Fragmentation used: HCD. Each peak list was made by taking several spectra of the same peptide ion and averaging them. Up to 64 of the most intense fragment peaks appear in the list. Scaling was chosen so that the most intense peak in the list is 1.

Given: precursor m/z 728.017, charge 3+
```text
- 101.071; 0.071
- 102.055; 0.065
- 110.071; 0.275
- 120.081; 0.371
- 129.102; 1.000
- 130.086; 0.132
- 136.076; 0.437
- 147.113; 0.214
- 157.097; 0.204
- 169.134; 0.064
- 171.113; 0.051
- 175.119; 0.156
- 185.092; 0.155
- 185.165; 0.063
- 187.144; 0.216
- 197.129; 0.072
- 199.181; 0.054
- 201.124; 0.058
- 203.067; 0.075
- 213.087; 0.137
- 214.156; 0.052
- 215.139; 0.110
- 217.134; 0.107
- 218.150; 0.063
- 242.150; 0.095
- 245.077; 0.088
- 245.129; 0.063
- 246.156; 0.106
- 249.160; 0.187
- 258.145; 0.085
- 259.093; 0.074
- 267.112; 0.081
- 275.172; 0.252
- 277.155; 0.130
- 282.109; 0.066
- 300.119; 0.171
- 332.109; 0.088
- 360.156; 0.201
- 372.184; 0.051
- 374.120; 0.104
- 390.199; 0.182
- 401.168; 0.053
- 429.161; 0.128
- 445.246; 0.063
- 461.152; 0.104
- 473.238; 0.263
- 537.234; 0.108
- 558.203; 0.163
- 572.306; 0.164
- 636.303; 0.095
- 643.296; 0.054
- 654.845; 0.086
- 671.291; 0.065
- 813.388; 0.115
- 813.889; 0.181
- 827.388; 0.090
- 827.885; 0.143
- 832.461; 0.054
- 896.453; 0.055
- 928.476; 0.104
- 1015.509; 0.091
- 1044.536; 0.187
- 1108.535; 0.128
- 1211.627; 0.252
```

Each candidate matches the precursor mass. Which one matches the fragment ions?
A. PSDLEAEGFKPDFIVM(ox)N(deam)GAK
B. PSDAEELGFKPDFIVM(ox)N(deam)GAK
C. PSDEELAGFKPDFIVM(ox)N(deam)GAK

C
Matched b and y ions: 10 for A, 10 for B and 13 for C.

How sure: near certain
Peak annotations: {"y1": 147.113, "y2": 218.150, "y3": 275.172, "y4": 390.199, "y5": 537.234, "y6": 636.303, "y8": 896.453, "y10": 1108.535, "b2": 185.092, "b3": 300.119, "b4": 429.161, "b5": 558.203, "b6": 671.291, "y1-H2O": 129.102, "y1-NH3": 130.086, "y2-NH3": 201.124, "y3-NH3": 258.145, "y4-H2O": 372.184, "y5-CH4SO": 473.238, "y6-CH4SO": 572.306, "y8-CH4SO": 832.461, "y10-CH4SO": 1044.536, "b3-H2O": 282.109, "a2": 157.097, "a4": 401.168, "a6": 643.296, "internal LAG": 242.150, "internal SDE": 332.109, "internal PDF": 360.156, "internal DEE": 374.120, "internal SDEE": 461.152, "immonium E": 102.055, "immonium F": 120.081}